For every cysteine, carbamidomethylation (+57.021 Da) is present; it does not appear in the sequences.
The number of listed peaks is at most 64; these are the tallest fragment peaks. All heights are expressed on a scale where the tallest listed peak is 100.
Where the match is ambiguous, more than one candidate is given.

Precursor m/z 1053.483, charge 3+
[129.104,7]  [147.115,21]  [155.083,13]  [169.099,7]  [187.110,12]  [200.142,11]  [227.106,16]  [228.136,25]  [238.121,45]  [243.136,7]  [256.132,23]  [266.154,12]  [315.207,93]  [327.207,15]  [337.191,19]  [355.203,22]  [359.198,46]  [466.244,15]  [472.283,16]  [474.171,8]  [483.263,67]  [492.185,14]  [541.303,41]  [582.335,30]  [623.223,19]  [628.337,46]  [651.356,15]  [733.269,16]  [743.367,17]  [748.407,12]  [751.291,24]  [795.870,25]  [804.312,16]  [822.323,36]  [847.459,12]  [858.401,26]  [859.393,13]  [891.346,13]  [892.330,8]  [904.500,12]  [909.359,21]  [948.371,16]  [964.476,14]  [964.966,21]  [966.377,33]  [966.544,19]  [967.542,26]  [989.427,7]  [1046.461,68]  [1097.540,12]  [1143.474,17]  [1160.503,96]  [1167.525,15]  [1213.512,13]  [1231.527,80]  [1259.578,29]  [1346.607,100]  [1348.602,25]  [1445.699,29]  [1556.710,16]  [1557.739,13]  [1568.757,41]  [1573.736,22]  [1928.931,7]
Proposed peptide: ASM(+15.99)GEMQASGPPAPGTVQVSVNGMDDSPEPAK, probability 0.98
Formula: C129H208N36O50S3
Share of listed intensity explained: 76%
Bond coverage: 19 of 31
Protein match: Pleckstrin homology domain-containing family O member 2 (PLEKHO2, Q8TD55)
Residues: 323-354
Interpreted peaks: 1346.607: y13, 1160.503: y11, 315.207: y3, 1231.527: b13, 1046.461: y10, 483.263: internal-PGTVQ, 628.337: y6, 238.121: internal-PGT-H2O, 541.303: y5, 822.323: b8, 966.377: b10, 582.335: internal-PGTVQV, 1259.578: y12, 858.401: y8, 228.136: internal-VQ, 751.291: b7, 256.132: internal-PGT, 1573.736: y15, 355.203: internal-PGTV, 147.115: y1, 909.359: b9, 623.223: b6, 743.367: y7, 1143.474: y11-NH3, 1556.710: y15-NH3, 804.312: b8-H2O, 733.269: b7-H2O, 948.371: b10-H2O, 227.106: internal-PE, 327.207: internal-VQV, 1167.525: b13-CH4SO, 964.476: y19(2+), 492.185: b5, 1213.512: b13-H2O, 891.346: b9-H2O, 155.083: internal-GP, 266.154: internal-PPA, 187.110: internal-VS, 200.142: y2-H2O, 474.171: b5-H2O, 892.330: b9-NH3, 169.099: internal-PA, 129.104: y1-H2O, 989.427: y9

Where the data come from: Sample origin: Homo sapiens. Digestion: trypsin. Peptide fragmentation: HCD.